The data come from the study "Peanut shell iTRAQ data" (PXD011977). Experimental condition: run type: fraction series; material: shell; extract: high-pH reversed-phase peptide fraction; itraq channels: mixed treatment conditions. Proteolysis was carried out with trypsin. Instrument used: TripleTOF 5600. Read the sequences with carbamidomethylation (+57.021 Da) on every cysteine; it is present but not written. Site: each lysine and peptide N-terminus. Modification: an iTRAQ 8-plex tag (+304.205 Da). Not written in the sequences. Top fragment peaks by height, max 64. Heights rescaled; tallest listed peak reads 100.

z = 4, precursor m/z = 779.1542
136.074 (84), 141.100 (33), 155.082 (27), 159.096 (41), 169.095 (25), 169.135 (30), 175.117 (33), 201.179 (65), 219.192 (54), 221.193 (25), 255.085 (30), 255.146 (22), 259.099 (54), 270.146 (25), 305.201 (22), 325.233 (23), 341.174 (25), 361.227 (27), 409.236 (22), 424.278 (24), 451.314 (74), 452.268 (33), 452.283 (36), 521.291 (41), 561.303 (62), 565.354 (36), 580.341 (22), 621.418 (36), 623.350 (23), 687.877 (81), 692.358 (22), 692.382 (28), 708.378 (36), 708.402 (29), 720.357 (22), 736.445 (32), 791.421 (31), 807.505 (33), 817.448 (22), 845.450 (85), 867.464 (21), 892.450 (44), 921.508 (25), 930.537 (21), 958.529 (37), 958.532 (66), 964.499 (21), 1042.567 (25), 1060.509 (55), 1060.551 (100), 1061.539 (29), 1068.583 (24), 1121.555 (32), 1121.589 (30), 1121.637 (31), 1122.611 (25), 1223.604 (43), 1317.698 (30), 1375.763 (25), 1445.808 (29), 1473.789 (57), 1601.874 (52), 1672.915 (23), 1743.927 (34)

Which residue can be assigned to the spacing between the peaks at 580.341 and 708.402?
The observed gap, 128.061, agrees with the residue mass of glutamine (Q), 128.059.

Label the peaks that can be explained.
175.12 = y1, 361.23 = y3, 720.36 = y6, 791.42 = y7, 892.45 = y8, 1060.55 = y10, 1223.60 = y11, 452.28 = b1, 580.34 = b2, 708.40 = b3, 845.45 = b4, 958.53 = b5, 1121.59 = b6, 561.30 = b6^2, 687.88 = b9^2, 1473.79 = b10, 1601.87 = b12, 1672.92 = b13, 1743.93 = b14, 424.28 = a1, 930.54 = a5, 1445.81 = a10, 141.10 = int(PA-CO), 169.10 = int(PA), 136.07 = immonium Y

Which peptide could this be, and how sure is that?
FQQHIYPVGVAGAAFYPATAVMESVR 0.99

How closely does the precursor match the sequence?
Referenced to the computed m/z of 779.1601, the error is -7.5 ppm.

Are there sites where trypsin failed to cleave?
Missed sites: 0.